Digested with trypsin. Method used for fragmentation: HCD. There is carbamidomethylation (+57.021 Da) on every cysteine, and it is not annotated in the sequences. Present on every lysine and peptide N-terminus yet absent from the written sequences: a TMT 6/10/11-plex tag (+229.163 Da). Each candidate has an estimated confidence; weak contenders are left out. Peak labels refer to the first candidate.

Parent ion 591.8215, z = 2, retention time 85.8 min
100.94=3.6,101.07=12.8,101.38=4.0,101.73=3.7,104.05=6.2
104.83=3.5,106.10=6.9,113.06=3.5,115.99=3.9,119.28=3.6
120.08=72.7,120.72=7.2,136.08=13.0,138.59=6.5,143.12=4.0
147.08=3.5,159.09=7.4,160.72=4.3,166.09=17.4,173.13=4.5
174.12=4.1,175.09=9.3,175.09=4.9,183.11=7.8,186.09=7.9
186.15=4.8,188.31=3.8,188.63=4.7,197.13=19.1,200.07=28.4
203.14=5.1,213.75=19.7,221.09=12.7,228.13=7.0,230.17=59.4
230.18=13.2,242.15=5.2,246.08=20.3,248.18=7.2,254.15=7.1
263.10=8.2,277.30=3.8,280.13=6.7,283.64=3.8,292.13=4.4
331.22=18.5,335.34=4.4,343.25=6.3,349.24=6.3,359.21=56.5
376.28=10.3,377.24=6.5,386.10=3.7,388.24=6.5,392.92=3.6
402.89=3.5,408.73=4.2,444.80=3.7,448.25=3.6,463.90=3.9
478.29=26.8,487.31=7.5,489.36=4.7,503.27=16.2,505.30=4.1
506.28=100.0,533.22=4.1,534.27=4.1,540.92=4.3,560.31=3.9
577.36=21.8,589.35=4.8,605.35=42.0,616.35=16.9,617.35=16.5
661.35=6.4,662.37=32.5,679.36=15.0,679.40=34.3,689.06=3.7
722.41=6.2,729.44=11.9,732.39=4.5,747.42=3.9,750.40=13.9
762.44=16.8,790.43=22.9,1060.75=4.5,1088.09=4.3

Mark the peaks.
166.09 [y_1], 280.13 [y_2], 359.21 [b_1], 506.28 [b_2], 605.35 [b_3], 662.37 [b_4], 790.43 [b_5], 263.10 [y_2-NH3], 331.22 [a_1], 478.29 [a_2], 577.36 [a_3], 762.44 [a_5], 101.07 [Imm-Q], 120.08 [Imm-F], 230.17 [tag ion]

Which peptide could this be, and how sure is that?
EFVGQINF
Posterior probability: 0.99
Lower-ranked matches: none